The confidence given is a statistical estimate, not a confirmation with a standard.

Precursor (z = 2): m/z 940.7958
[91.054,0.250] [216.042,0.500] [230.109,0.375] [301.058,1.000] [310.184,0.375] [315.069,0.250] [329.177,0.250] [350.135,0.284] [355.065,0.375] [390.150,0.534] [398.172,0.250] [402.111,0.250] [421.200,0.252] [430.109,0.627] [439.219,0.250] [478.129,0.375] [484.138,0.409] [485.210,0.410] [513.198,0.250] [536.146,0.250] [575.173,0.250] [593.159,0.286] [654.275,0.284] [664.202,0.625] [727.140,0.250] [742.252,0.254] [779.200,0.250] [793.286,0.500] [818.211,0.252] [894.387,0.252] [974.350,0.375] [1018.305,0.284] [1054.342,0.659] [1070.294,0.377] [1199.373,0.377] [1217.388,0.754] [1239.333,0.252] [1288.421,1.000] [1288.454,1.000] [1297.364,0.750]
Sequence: Y[+79.9663]GEYAY[+79.9663]YEY[+79.9663]EYK
Confidence: fair, 80%
Close rivals: YGEY[+79.9663]AY[+79.9663]YEY[+79.9663]EYK (speculative, 10%)
Measured neutral mass: 1879.577 Da
Fragment matches under the best match: y3 (439.219), y6 (974.350), y7 (1217.388), y8 (1288.421), b2 (301.058), b3 (430.109), b4 (593.159), b5 (664.202), b7 (1070.294), y5-H2O (793.286), y7-H2O (1199.373), a1 (216.042), a3 (402.111), internal GEY (350.135), internal Y[+79.9663]YE (536.146)

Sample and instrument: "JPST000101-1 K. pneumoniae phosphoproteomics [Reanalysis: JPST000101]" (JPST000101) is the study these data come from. The material is from Klebsiella pneumoniae. The sample: extract: phosphopeptide enrichment. Protein digestion was performed with trypsin. Analysis was carried out on TripleTOF 5600.